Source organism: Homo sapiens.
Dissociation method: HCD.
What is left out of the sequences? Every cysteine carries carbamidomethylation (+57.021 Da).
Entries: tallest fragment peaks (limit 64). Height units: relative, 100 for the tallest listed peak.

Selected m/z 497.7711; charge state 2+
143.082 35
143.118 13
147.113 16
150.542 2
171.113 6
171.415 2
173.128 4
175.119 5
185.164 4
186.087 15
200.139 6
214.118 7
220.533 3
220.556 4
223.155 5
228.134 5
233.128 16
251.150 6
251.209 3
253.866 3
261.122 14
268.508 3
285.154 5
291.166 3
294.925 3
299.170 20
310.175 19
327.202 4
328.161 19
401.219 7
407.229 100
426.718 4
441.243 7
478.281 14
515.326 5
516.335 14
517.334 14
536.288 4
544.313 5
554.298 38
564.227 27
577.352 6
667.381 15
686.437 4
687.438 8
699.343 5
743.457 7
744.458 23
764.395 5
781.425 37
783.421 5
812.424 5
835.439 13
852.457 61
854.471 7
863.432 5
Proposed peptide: [Carbamyl]-VANIFPYK (prob. 0.70) or [Carbamyl]-VANLFPYK (prob. 0.30)
Neutral mass: 993.528 Da
Ion assignments for the leading candidate: 147.11 is y1, 310.18 is y2, 407.23 is y3, 554.30 is y4, 667.38 is y5, 781.43 is y6, 852.46 is y7, 143.08 is b1, 214.12 is b2, 328.16 is b3, 441.24 is b4, 536.29 is y4-H2O, 764.40 is y6-NH3, 835.44 is y7-NH3, 186.09 is int. AN, 200.14 is int. NI-CO, 228.13 is int. NI, 233.13 is int. PY-CO, 261.12 is int. PY, 299.17 is int. ANI